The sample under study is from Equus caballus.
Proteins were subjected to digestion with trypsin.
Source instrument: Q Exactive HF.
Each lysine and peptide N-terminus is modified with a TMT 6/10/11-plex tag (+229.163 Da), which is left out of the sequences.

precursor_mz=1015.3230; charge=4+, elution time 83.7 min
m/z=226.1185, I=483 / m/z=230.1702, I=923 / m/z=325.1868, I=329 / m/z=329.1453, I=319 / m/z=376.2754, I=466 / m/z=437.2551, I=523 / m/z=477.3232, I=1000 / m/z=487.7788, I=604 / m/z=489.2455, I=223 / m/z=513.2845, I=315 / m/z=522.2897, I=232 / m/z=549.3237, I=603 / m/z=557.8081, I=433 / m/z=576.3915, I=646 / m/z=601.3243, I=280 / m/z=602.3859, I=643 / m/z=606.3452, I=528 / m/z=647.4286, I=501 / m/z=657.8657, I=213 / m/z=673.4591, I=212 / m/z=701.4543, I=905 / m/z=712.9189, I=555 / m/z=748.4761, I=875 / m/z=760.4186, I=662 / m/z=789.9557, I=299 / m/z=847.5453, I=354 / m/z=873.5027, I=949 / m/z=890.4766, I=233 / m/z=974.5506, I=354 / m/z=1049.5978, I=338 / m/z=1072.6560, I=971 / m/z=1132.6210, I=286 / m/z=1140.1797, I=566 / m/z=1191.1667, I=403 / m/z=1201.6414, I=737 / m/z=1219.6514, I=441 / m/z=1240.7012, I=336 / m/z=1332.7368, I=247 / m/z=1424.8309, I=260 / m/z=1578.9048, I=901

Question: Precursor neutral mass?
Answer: Result 4057.263 Da; calc: (m/z − 1.00728) × 4.

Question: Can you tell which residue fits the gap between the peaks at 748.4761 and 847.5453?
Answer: Observed difference: 99.0692. Matching residue: valine (V). Residue mass: 99.0684.

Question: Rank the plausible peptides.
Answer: YGVGPGITSASIVANYPFKVPGPPGTPQVTAVTK (0.99)

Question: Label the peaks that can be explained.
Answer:
477.32: y2
1072.66: y8
873.50: b7
230.17: whole tag
701.45: internal-PFKV
1578.90: y14
748.48: y5
1201.64: b11-18
760.42: b6
576.39: y3
602.39: internal-PFK
549.32: b3
1140.18: y18^2+
712.92: y12^2+
606.35: b4
647.43: y4
226.12: internal-PQ
376.28: y1
1219.65: b11
1191.17: b19^2+
847.55: y6
974.55: b8
1240.70: b20^2+
325.19: internal-PQV
789.96: y14^2+
1132.62: b10
1424.83: y12
1332.74: b12

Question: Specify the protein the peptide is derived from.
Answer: Titin (TTN, A0A5F5PKC5), residues 22129 to 22162.